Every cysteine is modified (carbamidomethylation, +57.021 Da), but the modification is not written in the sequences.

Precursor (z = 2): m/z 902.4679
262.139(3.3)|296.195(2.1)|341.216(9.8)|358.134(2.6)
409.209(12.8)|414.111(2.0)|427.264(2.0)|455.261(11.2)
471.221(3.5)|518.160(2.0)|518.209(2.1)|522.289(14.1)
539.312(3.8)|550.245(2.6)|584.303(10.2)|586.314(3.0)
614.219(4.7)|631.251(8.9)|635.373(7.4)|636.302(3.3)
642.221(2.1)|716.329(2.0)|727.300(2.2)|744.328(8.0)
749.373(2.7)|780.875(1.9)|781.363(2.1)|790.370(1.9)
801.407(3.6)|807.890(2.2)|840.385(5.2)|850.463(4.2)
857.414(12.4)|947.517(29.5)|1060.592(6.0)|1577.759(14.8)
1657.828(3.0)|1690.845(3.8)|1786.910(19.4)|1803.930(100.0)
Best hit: LLNNECLPTNIIFDK (99%)
Mods: only the fixed ones | Precursor mass error: -1.3 ppm | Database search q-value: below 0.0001 | Source protein: Serine/threonine-protein kinase TOR2 (TOR2, P32600) | Position in protein: 1185-1199 | Observed mass: 1802.921 Da
Fragment ions: y2 = 262.139, b3 = 341.216, internal NNE = 358.134, y3 = 409.209, a4 = 427.264, b4 = 455.261, internal LNNE = 471.221, y4 = 522.289, b5 = 584.303, y5 = 635.373, b6-NH3 = 727.300, b6 = 744.328, y13-NH3(2+) = 780.875, b7-NH3 = 840.385, y7 = 850.463, b7 = 857.414, y8 = 947.517, y9 = 1060.592, y13 = 1577.759, b14 = 1657.828, y14 = 1690.845, precursor = 1803.930

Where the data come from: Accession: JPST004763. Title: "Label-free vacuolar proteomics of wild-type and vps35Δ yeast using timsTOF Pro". Sample origin: Saccharomyces cerevisiae. Sample details: strain: BY4741; material: isolated vacuoles; genotype: vps35 deletion; time: stationary phase. The sample was digested using trypsin. Instrument = timsTOF Pro.